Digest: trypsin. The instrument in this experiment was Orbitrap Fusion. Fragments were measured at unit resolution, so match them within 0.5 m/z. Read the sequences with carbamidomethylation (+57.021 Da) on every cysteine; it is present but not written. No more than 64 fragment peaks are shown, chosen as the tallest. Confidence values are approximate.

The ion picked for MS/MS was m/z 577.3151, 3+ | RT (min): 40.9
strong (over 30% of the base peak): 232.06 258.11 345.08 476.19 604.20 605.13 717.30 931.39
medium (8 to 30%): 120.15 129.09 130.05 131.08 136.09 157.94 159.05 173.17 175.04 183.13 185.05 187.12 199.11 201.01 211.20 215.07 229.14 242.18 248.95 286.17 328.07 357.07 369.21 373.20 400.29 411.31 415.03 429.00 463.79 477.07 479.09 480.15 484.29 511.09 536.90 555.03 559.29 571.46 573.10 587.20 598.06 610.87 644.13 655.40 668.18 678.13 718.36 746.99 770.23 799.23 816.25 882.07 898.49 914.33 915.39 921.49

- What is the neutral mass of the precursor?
  The expression (m/z − 1.00728) × 3 evaluates to 1728.923 Da.

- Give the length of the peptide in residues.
  Length: 15 residues.

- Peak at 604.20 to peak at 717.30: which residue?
  Taking the difference yields 113.10, in agreement with leucine or isoleucine (L/I), residue mass 113.08.

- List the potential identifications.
  WVELSALDVLQMLGR - 99%

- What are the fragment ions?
  m/z 175.04: y1
m/z 232.06: y2
m/z 345.08: y3
m/z 173.17: y3^2
m/z 476.19: y4
m/z 604.20: y5
m/z 717.30: y6
m/z 931.39: y8
m/z 415.03: b3
m/z 799.23: b7
m/z 914.33: b8
m/z 328.07: y3-NH3
m/z 258.11: a2
m/z 587.20: y5-NH3 or a5
m/z 571.46: prec-H2O^3
m/z 477.07: y4 iso1
m/z 605.13: y5 iso1
m/z 718.36: y6 iso1
m/z 915.39: b8 iso1

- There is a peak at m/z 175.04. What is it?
  Peak m/z 175.04 -> y1: the last residue (R), charge 1+.

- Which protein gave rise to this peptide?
  U5 small nuclear ribonucleoprotein 200 kDa helicase (Brr2, Q9VUV9, Drosophila melanogaster), residues 841 to 855.

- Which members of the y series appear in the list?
  y1, y2, y3, y4, y5, y6 and y8.